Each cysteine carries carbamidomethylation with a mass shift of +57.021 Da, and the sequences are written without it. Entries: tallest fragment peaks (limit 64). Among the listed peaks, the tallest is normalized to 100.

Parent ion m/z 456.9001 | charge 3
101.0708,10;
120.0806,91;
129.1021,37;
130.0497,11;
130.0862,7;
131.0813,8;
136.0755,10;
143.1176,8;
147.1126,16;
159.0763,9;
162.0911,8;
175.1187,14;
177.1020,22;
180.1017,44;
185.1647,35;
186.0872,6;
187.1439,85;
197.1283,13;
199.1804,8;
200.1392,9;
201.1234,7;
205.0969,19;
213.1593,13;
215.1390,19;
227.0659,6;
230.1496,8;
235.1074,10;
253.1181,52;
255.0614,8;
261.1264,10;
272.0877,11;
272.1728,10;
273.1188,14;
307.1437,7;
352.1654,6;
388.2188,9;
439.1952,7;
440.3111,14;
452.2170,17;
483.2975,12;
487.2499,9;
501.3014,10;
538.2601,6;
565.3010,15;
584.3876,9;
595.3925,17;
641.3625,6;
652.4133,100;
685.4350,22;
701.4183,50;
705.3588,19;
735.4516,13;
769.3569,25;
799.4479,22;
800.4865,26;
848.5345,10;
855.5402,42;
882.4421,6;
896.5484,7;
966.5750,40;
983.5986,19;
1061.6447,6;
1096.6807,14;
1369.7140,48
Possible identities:
* TISANIGM[Oxidation]LGTM[Oxidation]K | confident, 99%
Chemical formula: C56H101N15O20S2
Theoretical neutral mass: 1367.6789 Da
Precursor mass error: -0.3 ppm
Matched intensity: 23%
Backbone bonds with an ion: 6 of 12
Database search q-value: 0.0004
Order taken from the database: T1-I2, S3-N5, G7-M8, G10-M12
Fragment assignments: 187.1439 -> a2, 129.1021 -> y1-H2O, 769.3569 -> y7, 705.3588 -> y7-CH4SO, 215.1390 -> b2, 452.2170 -> y4, 147.1126 -> y1, 565.3010 -> y5, 197.1283 -> b2-H2O, 501.3014 -> y5-CH4SO, 388.2188 -> y4-CH4SO, 487.2499 -> b5, 230.1496 -> y2-CH4SO, 130.0862 -> y1-NH3, 882.4421 -> y8

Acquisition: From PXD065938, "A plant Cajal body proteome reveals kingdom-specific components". Taxonomy: Nicotiana benthamiana. Recorded for this sample: material: leaf nuclear fractions and isolated Cajal bodies; extract: fluorescence-activated sorted nuclei and particles, crosslink reversed; method: label-free, Orbitrap Exploris 480, top20 HCD; pooled peak list. Proteins were digested with trypsin. Charge deconvolution was applied to those fragments whose charge was readable.